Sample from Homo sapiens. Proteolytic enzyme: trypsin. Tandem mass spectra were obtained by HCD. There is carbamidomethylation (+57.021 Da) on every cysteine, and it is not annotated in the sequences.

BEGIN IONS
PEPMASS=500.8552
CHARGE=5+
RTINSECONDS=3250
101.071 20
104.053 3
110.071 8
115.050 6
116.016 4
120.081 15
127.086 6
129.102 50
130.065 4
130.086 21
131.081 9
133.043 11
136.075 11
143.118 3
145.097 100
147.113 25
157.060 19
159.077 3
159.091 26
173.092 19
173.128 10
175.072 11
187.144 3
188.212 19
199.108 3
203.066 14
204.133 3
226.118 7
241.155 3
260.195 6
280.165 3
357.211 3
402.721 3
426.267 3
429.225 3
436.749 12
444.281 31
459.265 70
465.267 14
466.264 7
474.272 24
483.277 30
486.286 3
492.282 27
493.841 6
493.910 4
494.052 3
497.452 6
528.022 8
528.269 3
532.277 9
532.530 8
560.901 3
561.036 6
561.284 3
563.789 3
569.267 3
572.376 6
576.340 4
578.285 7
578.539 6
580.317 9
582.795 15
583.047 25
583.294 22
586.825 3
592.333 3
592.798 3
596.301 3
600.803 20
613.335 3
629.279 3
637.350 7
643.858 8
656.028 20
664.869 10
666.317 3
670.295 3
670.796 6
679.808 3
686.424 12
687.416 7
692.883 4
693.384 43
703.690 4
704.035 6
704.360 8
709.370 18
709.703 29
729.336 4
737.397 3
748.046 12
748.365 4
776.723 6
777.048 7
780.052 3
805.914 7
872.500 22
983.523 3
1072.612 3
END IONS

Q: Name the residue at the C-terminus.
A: That is lysine (K).

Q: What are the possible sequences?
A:
1) TASDCGAVKHCLQTVWNKPTVK (prob. 0.99)

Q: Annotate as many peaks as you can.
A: immonium Q 101.071, immonium H 110.071, y(1)-H2O+ 129.102, y(1)-NH3+ 130.086, immonium C(cam) 133.043, a(2)+ 145.097, y(1)+ 147.113, immonium W 159.091, b(2)+ 173.092, y(4)-H2O+ 426.267, internal WNK 429.225, y(7)++ 436.749, y(4)+ 444.281, y(8)++ 486.286, prec-NH3^5 497.452, y(5)+ 572.376, y(14)+++ 580.317, y(15)+++ 613.335, y(17)+++ 656.028, y(6)+ 686.424, y(18)+++ 709.370, y(18)+++ isotope 709.703, y(12)++ 737.397, y(20)+++ 776.723, y(7)+ 872.500, y(9)+ 1072.612

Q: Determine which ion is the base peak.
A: The ion a(2)+ gives the peak at m/z 145.097; it corresponds to the first 2 residues (TA), charge 1+, minus CO.